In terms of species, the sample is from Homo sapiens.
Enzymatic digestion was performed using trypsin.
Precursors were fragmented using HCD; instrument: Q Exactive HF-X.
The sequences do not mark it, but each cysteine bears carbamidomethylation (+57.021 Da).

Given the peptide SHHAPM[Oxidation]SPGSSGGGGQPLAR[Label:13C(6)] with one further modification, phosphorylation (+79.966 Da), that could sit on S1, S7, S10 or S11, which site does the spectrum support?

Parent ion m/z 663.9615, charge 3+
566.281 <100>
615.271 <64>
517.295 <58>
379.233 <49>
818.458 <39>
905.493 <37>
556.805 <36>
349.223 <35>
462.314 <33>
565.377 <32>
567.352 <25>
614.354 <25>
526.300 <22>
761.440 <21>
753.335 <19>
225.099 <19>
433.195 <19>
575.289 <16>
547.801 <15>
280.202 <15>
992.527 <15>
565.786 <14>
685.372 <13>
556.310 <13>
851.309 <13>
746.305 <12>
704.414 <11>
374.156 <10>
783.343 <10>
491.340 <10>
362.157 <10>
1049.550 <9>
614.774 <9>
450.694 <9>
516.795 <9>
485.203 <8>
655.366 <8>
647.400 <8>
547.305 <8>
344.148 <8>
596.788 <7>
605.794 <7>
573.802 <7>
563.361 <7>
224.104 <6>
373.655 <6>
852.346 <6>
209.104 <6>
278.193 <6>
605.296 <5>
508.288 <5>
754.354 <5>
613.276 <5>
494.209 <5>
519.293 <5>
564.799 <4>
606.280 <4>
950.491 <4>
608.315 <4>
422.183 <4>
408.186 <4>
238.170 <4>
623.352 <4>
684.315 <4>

The answer is S7, corresponding to SHHAPM[Oxidation]S[Phospho]PGSSGGGGQPLAR[Label:13C(6)]. For y13(2+) at 573.802, y11 at 992.527 and y12 at 1049.550, S7 gives a match and placement on S10 gives none. Evidence: y10 at 905.493, y11 at 992.527 and y12 at 1049.550. Fits S7. Does not fit S11. S7 accounts for b2 at 225.099, b3 at 362.157 and b4 at 433.195, which S1 cannot do.

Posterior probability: 99%
Marked peaks:
225.099 b2
344.148 b3-18
362.157 b3
373.655 b7-98(2+)
422.183 b8-98(2+)
433.195 b4
450.694 b9-98(2+)
462.314 y4
494.209 b10-98(2+)
564.799 y13-18(2+)
573.802 y13(2+)
608.315 y14-98(2+)
647.400 y6
704.414 y7
746.305 b7-98
761.440 y8
818.458 y9
905.493 y10
992.527 y11
1049.550 y12